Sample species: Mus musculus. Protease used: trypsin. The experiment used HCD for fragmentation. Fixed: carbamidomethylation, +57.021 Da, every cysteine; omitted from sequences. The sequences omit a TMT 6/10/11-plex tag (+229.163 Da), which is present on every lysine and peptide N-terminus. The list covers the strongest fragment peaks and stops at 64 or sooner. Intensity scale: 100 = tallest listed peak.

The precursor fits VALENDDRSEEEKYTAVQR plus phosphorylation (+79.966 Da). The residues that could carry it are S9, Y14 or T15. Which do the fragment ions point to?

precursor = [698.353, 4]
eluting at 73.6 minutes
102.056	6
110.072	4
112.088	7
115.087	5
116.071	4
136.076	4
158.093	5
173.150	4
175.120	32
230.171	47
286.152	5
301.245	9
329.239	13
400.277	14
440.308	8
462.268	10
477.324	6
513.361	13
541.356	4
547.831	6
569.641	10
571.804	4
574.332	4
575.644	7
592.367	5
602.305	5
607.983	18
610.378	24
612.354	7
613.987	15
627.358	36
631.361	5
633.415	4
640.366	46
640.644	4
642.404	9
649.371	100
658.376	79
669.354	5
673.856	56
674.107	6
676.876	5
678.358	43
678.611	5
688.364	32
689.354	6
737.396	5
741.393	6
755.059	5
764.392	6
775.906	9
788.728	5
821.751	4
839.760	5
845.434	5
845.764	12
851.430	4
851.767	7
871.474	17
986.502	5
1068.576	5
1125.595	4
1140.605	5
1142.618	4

Assigned site S9: VALENDDRS[+79.9663]EEEKYTAVQR. What is seen for y7++ at 547.831, y8++ at 612.354 and y10++ at 741.393 fits S9 and does not fit Y14. Ion(s) y7++ at 547.831, y8++ at 612.354 and y10++ at 741.393: match for S9, no match for T15.

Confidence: almost certain, 99%
Interpreted peaks:
- 102.056: Imm-E
- 112.088: Imm-R-NH3
- 136.076: Imm-Y
- 158.093: y1-NH3+
- 175.120: y1+
- 230.171: cleaved tag
- 286.152: y2-NH3+
- 301.245: a1+
- 329.239: b1+
- 400.277: b2+
- 513.361: b3+
- 547.831: y7++
- 571.804: b8++
- 574.332: y5+
- 602.305: y12+++
- 612.354: y8++
- 640.644: y13+++
- 642.404: b4+
- 673.856: prec-H3PO4++++
- 674.107: prec-H3PO4++++ iso1
- 676.876: y9++
- 737.396: y6+
- 741.393: y10++
- 775.906: y11-H3PO4++
- 871.474: b6+
- 986.502: b7+